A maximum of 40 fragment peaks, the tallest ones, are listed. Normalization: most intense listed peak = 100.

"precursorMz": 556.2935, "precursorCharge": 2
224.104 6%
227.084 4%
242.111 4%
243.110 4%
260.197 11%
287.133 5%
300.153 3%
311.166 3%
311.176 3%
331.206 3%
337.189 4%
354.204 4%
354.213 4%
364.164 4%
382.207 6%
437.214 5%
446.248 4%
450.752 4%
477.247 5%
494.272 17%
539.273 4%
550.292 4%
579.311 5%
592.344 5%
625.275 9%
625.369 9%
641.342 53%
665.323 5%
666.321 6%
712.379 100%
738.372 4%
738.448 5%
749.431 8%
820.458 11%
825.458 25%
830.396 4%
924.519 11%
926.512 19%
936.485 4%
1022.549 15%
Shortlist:
1) ANTIAFYGVR	0.90
Chemical formula: C51H78N14O14
Theoretical neutral mass: 1110.5822 Da
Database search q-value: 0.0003
Neutral mass: 1110.572 Da
Residues the ladder does not order: A1-N2, G8-R10
Fragment annotation: 287.133 is b3; 331.206 is y3; 382.207 is b4-H2O; 477.247 is y4-NH3; 494.272 is y4; 641.342 is y5; 712.379 is y6; 825.458 is y7; 926.512 is y8; 1022.549 is y9-H2O
Likely interfering peptide: GMGELHLDIK, charge 2, m/z 556.79; its peaks: 260.197 is y2; 625.275 is b6; 625.369 is y5; 738.448 is y6; 924.519 is y8

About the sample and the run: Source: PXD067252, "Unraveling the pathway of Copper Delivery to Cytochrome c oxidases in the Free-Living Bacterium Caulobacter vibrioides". The sample is from Caulobacter vibrioides NA1000. Sample conditions: strain: NA1000; material: whole cells. Digestion was done with trypsin. The measurements were made on timsTOF Pro.